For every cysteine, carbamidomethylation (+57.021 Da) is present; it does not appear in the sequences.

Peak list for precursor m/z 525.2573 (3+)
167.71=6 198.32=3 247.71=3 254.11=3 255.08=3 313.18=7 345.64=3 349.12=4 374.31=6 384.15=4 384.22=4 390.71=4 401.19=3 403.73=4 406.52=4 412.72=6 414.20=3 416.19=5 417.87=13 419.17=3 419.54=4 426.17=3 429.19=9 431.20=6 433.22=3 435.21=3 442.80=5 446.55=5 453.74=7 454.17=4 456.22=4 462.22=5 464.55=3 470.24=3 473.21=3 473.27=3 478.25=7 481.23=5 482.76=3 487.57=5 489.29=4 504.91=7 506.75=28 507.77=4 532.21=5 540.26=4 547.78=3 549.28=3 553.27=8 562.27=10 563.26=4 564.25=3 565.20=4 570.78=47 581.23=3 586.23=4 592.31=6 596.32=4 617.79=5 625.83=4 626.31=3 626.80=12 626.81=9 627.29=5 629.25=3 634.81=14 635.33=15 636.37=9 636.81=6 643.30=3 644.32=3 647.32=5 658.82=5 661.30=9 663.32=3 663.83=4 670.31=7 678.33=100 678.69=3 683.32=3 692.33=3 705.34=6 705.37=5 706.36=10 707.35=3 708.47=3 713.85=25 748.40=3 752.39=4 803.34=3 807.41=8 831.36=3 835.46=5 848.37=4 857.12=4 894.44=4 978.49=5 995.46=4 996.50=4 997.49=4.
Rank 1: FASQQGMTAYGTRR (prob. 99%)
Modifications: none | Formula: C66H104N22O21S | Monoisotopic mass: 1572.7467 Da | Precursor error: +2.1 ppm | Precursor neutral mass: 1572.750 Da | Order not fixed by the main ion series: G6-M7, T8-Y10, G11-R14
Interpreted peaks: 489.29 is y4, 412.72 is y7^2+, 506.75 is y9^2+, 570.78 is y10^2+, 634.81 is y11^2+, 678.33 is y12^2+, 713.85 is y13^2+, 562.27 is b5, 635.33 is y5-NH3, 705.37 is y6-H2O, 706.36 is y6-NH3, 807.41 is y7-NH3, 995.46 is y9-NH3, 626.31 is y11-NH3^2+, 705.34 is y13-NH3^2+, 416.19 is b4-H2O

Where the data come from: Biological source: Ovis aries. Cleavage enzyme: trypsin. Instrument of acquisition: timsTOF Pro.